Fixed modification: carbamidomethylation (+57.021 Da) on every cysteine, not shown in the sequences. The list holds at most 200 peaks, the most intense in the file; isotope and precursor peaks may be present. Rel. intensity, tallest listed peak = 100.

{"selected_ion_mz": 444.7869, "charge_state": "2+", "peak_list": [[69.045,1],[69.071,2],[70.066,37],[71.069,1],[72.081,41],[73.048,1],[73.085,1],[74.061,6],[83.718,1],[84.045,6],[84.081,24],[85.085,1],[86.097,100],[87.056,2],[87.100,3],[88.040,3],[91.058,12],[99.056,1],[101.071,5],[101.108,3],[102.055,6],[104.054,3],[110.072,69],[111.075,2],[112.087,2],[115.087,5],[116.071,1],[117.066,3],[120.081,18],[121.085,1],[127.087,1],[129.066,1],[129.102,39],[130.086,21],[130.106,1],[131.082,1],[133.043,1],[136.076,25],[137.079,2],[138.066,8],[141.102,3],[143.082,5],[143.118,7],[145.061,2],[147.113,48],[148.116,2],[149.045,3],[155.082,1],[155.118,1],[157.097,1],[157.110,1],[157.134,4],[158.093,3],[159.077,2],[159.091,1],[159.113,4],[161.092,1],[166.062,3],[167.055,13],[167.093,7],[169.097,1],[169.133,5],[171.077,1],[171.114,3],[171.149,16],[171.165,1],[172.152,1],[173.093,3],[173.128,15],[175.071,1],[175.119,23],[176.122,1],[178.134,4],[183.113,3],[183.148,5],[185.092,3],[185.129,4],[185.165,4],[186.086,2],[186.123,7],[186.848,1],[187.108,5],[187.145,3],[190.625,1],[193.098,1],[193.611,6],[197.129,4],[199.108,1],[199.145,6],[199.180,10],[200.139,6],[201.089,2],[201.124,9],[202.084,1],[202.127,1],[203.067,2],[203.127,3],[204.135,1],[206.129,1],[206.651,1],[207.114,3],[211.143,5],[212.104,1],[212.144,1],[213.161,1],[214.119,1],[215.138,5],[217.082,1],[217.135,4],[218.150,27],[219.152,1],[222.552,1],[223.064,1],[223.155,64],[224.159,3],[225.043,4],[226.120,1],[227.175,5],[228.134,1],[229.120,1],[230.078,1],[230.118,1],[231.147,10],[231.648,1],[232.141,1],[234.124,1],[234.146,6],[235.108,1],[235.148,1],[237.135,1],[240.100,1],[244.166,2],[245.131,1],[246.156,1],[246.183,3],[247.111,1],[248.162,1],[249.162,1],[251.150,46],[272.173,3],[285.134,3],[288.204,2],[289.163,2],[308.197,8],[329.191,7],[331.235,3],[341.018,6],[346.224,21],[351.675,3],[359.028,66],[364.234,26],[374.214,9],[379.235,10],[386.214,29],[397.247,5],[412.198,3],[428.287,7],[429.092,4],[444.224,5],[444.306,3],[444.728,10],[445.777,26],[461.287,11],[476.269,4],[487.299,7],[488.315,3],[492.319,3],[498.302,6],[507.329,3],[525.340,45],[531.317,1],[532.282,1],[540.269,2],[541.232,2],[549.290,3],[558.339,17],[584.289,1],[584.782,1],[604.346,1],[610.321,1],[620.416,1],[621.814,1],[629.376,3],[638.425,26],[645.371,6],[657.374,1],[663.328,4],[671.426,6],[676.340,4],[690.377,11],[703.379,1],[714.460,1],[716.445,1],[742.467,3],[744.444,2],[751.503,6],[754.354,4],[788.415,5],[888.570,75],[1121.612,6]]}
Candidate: HLLPPIAK - 75%; or HIIPPLAK - 25%
Assignments (top candidate):
- 147.113: y1
- 218.150: y2
- 331.235: y3
- 428.287: y4
- 525.340: y5
- 638.425: y6
- 751.503: y7
- 251.150: b2
- 364.234: b3
- 461.287: b4
- 231.147: b4²⁺
- 558.339: b5
- 671.426: b6
- 742.467: b7
- 129.102: y1-H2O
- 130.086: y1-NH3
- 200.139: y2-H2O
- 201.124: y2-NH3
- 346.224: b3-H2O
- 223.155: a2
- 888.570: precursor
- 157.134: int(IA-CO)
- 183.148: int(LP-CO)
- 185.129: int(IA)
- 199.180: int(LL-CO)
- 211.143: int(LP)
- 227.175: int(LL)
- 308.197: int(LPP)
- 379.235: int(PPIA)
- 70.066: imm P
- 84.081: imm K-NH3
- 86.097: imm L/I
- 101.108: imm K
- 110.072: imm H
- 71.069: imm P M+1
- 85.085: imm K-NH3 M+1
- 87.100: imm L/I M+1
- 111.075: imm H M+1
- 130.106: y1-H2O M+1
- 148.116: y1 M+1
- 202.127: y2-NH3 M+1
- 212.144: int(LP) M+1
- 219.152: y2 M+1
- 224.159: a2 M+1
- 231.648: b4²⁺ M+1

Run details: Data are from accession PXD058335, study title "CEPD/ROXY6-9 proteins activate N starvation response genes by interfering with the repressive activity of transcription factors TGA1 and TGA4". The sample originates from Arabidopsis thaliana. Experimental condition: strain: Col-0; material: root; treatment: biotin 150 µM, 1 h; extract: streptavidin pull-down of biotinylated proteins. Enzymatic digestion was performed using trypsin. Data were collected on Q Exactive HF. Peaks come from MaxQuant's processed lists, in which most multiply charged fragments are given as 1+.